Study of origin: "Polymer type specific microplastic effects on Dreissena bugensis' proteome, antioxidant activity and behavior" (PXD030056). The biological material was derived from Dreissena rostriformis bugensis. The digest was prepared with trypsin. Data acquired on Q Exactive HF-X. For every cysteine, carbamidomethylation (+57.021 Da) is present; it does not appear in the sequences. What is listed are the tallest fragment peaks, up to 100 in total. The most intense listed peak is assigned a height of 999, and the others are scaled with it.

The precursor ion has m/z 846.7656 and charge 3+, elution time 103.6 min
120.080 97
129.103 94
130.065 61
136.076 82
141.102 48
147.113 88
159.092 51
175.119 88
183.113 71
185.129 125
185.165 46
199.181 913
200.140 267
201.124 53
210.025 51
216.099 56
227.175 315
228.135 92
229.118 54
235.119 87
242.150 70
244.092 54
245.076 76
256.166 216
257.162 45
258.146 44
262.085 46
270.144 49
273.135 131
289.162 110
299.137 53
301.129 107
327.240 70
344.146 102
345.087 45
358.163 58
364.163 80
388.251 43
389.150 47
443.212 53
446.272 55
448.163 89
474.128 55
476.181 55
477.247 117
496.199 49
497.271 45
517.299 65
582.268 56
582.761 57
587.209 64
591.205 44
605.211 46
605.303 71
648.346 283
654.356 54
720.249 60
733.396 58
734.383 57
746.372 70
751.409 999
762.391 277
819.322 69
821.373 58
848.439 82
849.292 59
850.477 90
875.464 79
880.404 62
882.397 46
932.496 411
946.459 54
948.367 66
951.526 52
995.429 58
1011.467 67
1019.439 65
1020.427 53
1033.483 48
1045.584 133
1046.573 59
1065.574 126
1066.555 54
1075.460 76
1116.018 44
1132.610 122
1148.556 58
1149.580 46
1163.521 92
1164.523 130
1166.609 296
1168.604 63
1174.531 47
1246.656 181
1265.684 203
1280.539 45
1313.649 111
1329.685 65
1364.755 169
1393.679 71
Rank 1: LIEDSCIDEVVVTNTVPHEIQK (prob. 99%)
Modifications: only the fixed ones | Calculated mass: 2537.2683 Da | Error: +2.6 ppm | Explained intensity: 42% | Bond coverage: 13 of 21 | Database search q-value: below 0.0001 | Source protein: Ribose-phosphate pyrophosphokinase N-terminal domain-containing protein (DPMN_034275, A0A9D4RJL4) | Neutral mass: 2537.275 Da | Stretches of unproven order: E3-E9, I20-Q21
Peaks accounted for:
* 147.113 = y1+
* 388.251 = y3+
* 517.299 = y4+
* 654.356 = y5+
* 751.409 = y6+
* 850.477 = y7+
* 951.526 = y8+
* 1065.574 = y9+
* 1166.609 = y10+
* 1265.684 = y11+
* 1364.755 = y12+
* 227.175 = b2+
* 1075.460 = b9+
* 1174.531 = b10+
* 129.103 = y1-H2O+
* 257.162 = y2-H2O+
* 258.146 = y2-NH3+
* 733.396 = y6-H2O+
* 734.383 = y6-NH3+
* 1149.580 = y10-NH3+
* 199.181 = a2+
* 344.146 = internal DEV
* 358.163 = internal IED
* 364.163 = internal PHE
* 389.150 = internal CID
* 443.212 = internal DEVV
* 476.181 = internal DSCI
* 477.247 = internal PHEI
* 605.303 = internal PHEIQ